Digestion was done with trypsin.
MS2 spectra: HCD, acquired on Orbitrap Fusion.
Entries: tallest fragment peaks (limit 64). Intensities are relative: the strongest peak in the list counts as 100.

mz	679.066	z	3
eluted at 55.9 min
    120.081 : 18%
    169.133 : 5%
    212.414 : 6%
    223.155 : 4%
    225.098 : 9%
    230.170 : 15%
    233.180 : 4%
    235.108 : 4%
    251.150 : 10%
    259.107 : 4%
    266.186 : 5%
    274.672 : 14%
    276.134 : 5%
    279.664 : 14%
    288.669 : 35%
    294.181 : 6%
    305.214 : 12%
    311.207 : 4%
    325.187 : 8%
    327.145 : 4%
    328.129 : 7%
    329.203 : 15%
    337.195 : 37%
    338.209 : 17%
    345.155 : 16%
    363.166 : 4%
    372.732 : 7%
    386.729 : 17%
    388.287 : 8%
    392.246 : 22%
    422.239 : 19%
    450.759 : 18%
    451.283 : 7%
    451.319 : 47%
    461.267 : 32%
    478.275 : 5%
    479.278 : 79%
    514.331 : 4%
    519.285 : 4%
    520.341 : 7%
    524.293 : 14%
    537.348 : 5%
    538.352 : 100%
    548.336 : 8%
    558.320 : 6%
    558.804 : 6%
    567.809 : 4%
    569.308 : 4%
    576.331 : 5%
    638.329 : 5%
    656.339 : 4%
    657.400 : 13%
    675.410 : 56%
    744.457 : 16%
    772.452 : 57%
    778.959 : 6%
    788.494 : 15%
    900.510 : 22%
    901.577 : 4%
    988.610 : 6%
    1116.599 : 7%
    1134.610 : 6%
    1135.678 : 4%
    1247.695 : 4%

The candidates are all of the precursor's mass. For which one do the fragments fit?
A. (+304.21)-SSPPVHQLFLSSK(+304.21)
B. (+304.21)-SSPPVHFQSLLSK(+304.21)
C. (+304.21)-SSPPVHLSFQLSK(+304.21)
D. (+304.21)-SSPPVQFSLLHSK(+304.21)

D

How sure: 0.99
Assignments: 120.081 is imm(F) | 223.155 is LH-CO internal | 225.098 is HS internal | 235.108 is FS internal | 251.150 is LH internal | 276.134 is QF internal | 294.181 is PPV internal | 305.214 is intact tag | 325.187 is PVQ internal | 329.203 is y3-H2O++ | 338.209 is y3++ | 345.155 is QFS-H2O internal | 363.166 is QFS internal | 392.246 is b1 | 422.239 is PPVQ internal | 451.283 is a2 | 451.319 is y1 | 461.267 is b2-H2O | 479.278 is b2 | 520.341 is y2-H2O | 538.352 is y2 | 548.336 is a3 | 558.320 is b3-H2O | 569.308 is PPVQF internal | 576.331 is b3 | 656.339 is PPVQFS internal | 657.400 is y3-H2O | 675.410 is y3 | 744.457 is a5 | 772.452 is b5 | 778.959 is y11++ | 788.494 is y4 | 900.510 is b6 | 901.577 is y5 | 988.610 is y6 | 1116.599 is b8-H2O | 1134.610 is b8 | 1135.678 is y7 | 1247.695 is b9